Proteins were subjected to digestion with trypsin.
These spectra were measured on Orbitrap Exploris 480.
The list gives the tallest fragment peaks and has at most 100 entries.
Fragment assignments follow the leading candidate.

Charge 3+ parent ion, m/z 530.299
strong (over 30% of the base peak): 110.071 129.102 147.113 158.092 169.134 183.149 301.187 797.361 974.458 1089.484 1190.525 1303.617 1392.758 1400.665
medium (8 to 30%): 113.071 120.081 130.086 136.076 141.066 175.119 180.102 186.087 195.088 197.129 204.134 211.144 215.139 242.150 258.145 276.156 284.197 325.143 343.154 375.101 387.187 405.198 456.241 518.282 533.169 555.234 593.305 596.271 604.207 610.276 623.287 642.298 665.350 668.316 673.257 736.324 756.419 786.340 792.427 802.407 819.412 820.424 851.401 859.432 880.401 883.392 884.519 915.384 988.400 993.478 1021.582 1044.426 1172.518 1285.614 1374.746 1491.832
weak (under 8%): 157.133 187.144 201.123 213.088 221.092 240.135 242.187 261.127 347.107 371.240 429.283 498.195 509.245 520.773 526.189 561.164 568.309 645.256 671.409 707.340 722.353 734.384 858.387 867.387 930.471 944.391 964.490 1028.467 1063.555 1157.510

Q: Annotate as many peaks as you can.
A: 110.071 [imm(H)], 129.102 [y1-H2O], 130.086 [y1-NH3], 147.113 [y1], 169.134 [a2], 197.129 [b2], 204.134 [y2], 240.135 [VGT-H2O internal], 258.145 [VGT internal], 301.187 [y3], 429.283 [y4], 568.309 [b6], 671.409 [y6], 819.412 [b8], 884.519 [y8], 1021.582 [y9], 1374.746 [y13-H2O], 1392.758 [y13], 1491.832 [y14]

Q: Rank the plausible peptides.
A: PVGTNVHNVELKPGK (confident, 99%)